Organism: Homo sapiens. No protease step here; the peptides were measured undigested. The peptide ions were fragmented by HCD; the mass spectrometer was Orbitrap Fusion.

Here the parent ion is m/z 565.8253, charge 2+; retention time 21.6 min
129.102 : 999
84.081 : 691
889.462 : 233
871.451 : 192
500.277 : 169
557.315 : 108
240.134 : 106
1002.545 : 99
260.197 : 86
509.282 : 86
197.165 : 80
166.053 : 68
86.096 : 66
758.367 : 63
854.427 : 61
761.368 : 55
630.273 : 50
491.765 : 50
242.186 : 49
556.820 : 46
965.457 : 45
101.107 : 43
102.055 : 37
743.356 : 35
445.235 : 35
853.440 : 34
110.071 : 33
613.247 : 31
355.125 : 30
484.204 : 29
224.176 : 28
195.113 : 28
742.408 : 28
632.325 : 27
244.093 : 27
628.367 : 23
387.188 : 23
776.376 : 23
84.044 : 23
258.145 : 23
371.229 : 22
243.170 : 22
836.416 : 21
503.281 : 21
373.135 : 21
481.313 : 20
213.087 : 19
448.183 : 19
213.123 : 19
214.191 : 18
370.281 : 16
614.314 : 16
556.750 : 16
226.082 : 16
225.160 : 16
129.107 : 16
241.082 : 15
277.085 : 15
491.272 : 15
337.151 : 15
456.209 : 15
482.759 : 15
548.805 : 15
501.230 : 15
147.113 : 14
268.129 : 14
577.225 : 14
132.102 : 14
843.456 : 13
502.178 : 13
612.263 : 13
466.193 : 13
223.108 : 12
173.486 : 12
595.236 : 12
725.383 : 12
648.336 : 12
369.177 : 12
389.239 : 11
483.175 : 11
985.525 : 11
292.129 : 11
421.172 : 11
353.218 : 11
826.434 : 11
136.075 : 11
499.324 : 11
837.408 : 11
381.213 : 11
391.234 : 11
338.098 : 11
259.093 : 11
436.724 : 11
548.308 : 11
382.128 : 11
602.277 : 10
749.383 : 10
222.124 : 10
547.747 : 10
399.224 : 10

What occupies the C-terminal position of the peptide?
It is leucine or isoleucine (L/I).

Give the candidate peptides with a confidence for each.
KIKEENEKL
Probability correct: 0.99

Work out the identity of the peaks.
y1 = 132.10 | y2 = 260.20 | y3 = 389.24 | y4 = 503.28 | y5 = 632.33 | y6 = 761.37 | y7 = 889.46 | y7++ = 445.24 | y8 = 1002.55 | b2 = 242.19 | b3 = 370.28 | b4 = 499.32 | b5 = 628.37 | b6 = 742.41 | b7 = 871.45 | b8++ = 500.28 | y2-NH3 = 243.17 | y3-H2O = 371.23 | y5-H2O = 614.31 | y6-H2O = 743.36 | y7-NH3++ = 436.72 | y8-NH3 = 985.53 | b2-H2O = 224.18 | b2-NH3 = 225.16 | b4-H2O = 481.31 | b6-NH3 = 725.38 | b7-H2O = 853.44 | b7-NH3 = 854.43 | b8-H2O++ = 491.27 | b8-NH3++ = 491.77 | a1 = 101.11 | a2 = 214.19 | a7 = 843.46 | prec-H2O++ = 556.82 | prec-NH3++ = 557.32 | internal EEN-H2O = 355.13 | internal KEE-H2O = 369.18 | internal EEN = 373.14 | internal KEE = 387.19 | internal KEEN = 501.23 | internal EENE = 502.18 | imm(E-H2O) = 84.04 | imm(K-NH3) = 84.08 | imm(L/I) = 86.10 | imm(E) = 102.06
Likely interfering peptide: KVYQETSEM[Oxidation], 2+, precursor 565.76. Ions: y1 = 166.05 | y3 = 382.13 | b3 = 391.23 | y4 = 483.18 | b5 = 648.34 | b6 = 749.38 | b7 = 836.42 | b8 = 965.46